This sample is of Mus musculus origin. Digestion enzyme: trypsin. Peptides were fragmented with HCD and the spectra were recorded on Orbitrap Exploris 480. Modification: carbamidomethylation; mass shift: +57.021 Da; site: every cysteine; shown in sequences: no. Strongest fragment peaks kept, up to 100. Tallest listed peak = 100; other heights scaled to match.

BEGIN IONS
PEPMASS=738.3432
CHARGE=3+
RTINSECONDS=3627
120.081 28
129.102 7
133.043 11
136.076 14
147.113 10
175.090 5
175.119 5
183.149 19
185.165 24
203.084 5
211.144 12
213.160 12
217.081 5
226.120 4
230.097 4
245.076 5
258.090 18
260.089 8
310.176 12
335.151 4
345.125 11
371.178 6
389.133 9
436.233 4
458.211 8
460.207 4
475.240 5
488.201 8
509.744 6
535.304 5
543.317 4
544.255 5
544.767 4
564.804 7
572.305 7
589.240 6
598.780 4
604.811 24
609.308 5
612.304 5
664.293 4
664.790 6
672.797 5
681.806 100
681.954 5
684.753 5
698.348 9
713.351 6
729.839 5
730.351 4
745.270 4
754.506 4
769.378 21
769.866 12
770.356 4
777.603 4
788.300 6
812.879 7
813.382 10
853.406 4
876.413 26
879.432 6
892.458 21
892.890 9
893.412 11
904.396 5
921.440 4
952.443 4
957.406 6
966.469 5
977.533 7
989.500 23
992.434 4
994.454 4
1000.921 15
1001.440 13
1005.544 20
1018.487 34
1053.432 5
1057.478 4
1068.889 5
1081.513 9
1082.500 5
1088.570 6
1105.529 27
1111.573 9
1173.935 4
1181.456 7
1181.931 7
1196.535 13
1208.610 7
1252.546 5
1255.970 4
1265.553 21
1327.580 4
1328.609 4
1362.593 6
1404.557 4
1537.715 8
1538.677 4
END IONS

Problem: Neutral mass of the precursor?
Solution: Neutral mass = 3 × (m/z − 1.00728) = 2212.008 Da.

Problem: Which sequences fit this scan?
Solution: VLSECSPLMN(deam)DIFNKECR
Confidence in the match: probable, 95%
Also possible: -

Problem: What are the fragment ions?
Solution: 175.119 [y1 +R]; 335.151 [y2 +C]; 853.406 [y6]; 966.469 [y7 +I]; 1081.513 [y8 +D]; 1196.535 [y9 +N(deam)]; 598.780 [y9^2]; 1327.580 [y10 +M]; 664.293 [y10^2]; 1537.715 [y12 +PL]; 812.879 [y13^2 +S]; 892.890 [y14^2 +C]; 957.406 [y15^2 +E]; 1000.921 [y16^2 +S]; 1057.478 [y17^2 +L]; 213.160 [b2 +VL]; 475.240 [y7-NH3^2]; 992.434 [y16-NH3^2]; 185.165 [a2]; 120.081 [Imm-F]; 133.043 [Imm-C(cam)]; 664.790 [y10^2+i]; 813.382 [y13^2+i]